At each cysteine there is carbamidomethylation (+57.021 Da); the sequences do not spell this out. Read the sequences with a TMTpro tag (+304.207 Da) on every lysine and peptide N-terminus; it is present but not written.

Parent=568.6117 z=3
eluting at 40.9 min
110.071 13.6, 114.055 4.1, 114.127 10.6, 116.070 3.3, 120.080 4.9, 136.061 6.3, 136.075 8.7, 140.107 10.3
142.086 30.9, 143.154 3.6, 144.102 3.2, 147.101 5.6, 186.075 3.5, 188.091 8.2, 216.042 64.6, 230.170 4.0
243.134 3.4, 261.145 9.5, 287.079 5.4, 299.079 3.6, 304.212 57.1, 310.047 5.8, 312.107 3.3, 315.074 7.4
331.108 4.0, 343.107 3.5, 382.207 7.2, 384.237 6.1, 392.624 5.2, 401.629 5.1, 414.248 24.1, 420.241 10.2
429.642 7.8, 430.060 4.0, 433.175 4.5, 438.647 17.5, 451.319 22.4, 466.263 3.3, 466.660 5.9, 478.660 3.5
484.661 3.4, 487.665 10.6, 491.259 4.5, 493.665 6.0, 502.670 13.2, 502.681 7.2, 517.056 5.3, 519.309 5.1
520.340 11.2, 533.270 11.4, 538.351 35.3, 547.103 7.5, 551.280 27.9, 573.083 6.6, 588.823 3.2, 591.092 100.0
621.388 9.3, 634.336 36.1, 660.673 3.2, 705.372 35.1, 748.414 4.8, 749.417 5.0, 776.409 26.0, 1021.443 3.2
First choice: DVDAAY[Phospho]M[Oxidation]SK
Match probability: 99%
Modified residues: phosphorylation on Y6 and oxidation on M7; Precursor error: -0.1 ppm; Explained intensity: 34%; Measured neutral mass: 1702.813 Da; Order taken from the database: Y6-M7
Peak labels:
| m/z | ion |
|---|---|
| 216.042 | imm Y(ph) |
| 634.336 | b(3) |
| 538.351 | y(2) |
| 705.372 | b(4) |
| 776.409 | b(5) |
| 451.319 | y(1) |
| 520.340 | y(2)-H2O |
| 420.241 | b(1) |
| 621.388 | y(3)-CH4SO |
| 136.075 | imm Y |
| 519.309 | b(2) |
| 748.414 | a(5) |

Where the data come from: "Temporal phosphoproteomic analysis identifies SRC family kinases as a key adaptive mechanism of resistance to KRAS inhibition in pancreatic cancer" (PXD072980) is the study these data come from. The material is from Homo sapiens. Experimental condition: material: pancreatic cancer cells. Cleavage enzyme: trypsin. The peptide ions were fragmented by HCD; the mass spectrometer was Orbitrap Exploris 480.